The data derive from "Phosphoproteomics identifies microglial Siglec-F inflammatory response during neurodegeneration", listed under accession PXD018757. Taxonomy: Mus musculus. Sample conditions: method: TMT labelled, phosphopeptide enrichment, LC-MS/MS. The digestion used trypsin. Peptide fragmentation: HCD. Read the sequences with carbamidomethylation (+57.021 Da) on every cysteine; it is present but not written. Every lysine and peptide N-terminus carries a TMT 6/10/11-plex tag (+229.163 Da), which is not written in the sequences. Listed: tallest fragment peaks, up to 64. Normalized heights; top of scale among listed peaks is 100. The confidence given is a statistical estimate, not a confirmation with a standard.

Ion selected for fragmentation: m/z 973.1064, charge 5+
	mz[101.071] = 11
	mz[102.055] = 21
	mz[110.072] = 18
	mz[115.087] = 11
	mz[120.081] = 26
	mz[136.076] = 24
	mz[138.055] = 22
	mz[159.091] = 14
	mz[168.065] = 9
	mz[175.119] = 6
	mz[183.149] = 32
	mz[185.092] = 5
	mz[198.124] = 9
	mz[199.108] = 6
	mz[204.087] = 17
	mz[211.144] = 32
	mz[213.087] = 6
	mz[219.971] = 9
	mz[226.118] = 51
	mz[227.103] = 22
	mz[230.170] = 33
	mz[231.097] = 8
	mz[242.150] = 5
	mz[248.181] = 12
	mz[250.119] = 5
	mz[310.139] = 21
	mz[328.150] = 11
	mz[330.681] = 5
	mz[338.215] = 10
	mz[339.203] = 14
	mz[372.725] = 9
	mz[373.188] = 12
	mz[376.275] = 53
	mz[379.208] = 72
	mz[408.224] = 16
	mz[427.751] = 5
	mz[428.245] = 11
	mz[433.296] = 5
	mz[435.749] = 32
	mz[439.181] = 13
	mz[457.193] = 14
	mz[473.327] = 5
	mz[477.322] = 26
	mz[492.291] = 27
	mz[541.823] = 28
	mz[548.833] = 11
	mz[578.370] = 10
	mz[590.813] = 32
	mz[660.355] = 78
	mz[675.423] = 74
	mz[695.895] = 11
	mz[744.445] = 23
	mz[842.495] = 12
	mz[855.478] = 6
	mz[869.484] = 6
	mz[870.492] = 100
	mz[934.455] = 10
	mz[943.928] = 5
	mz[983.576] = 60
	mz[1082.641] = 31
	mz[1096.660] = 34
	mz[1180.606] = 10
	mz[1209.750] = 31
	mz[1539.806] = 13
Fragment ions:
y(1) +K 376.28
y(2) +T 477.32
y(3) +T 578.37
y(4) +P 675.42
y(4)²⁺ 338.22
y(8) 1180.61
y(8)²⁺ 590.81
b(4) 660.36
b(6) +PL 870.49
b(7) +I 983.58
b(8) +L 1096.66
b(9) +L 1209.75
y(5)-H3PO4 744.45
y(5)-H3PO4²⁺ 372.73
y(8)-H3PO4 1082.64
y(8)-H3PO4²⁺ 541.82
a(6) 842.50
int. PL-CO 183.15
int. PQ-CO 198.12
int. PT 199.11
int. PL 211.14
int. ET-H2O 213.09
int. PQ 226.12
int. PE 227.10
int. ET 231.10
int. LQ 242.15
int. PET-H2O 310.14
int. PET 328.15
int. LPQ 339.20
int. PQF 373.19
int. PETE 457.19
immonium Q 101.07
immonium E 102.06
immonium H 110.07
immonium F 120.08
immonium Y 136.08
immonium W 159.09
intact tag 230.17
Proposed peptide: EGPFPLILLPQFGGYWIEGTNHEISSLPETEPLQS(+79.97)PTTK
Reliability: good
Could also be: nothing close
Chemical formula: C216[13C]8H341N48[15N]2O68P; Calculated monoisotopic mass: 4860.4709 Da; Error: +5.1 ppm; Protein: Rap1 GTPase-activating protein 1 (Rap1gap, A2ALS5); Species: Mus musculus; Neutral mass: 4860.496 Da; Residues the ladder does not order: E1-F4, P5-L6, P10-E31, P32-S35